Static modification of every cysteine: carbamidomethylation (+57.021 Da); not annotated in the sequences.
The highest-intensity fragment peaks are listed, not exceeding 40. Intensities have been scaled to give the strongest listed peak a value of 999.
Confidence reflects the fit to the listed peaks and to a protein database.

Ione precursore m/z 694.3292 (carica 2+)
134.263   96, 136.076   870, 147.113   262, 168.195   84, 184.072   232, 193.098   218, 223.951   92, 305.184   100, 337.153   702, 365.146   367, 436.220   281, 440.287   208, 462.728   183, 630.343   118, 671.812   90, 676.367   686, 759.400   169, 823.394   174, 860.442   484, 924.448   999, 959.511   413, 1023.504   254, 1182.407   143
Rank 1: GSGYVTM(ox)GSINSAK
Match confidence: 90%
Mods: oxidation on M7 | Molecular formula: C57H94N16O22S | Theoretical neutral mass: 1386.6449 Da | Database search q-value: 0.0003 | Precursor neutral mass: 1386.644 Da | Order not shown by the fragments: G1-Y4, G8-N11, S12-A13
Fragment ions: 924.448 is y9, 136.076 is Y immonium, 337.153 is a4, 676.367 is y7, 959.511 is y10-CH4SO, 365.146 is b4, 147.113 is y1, 1023.504 is y10, 184.072 is b3-H2O, 462.728 is y9++, 823.394 is y8, 759.400 is y8-CH4SO, 305.184 is y3

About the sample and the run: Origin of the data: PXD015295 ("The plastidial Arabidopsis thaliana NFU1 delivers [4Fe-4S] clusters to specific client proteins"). Biological source: Arabidopsis thaliana. Peptides were produced with trypsin as the protease. Tandem mass spectra were obtained on Q Exactive. Charge deconvolution was applied to those fragments whose charge was readable.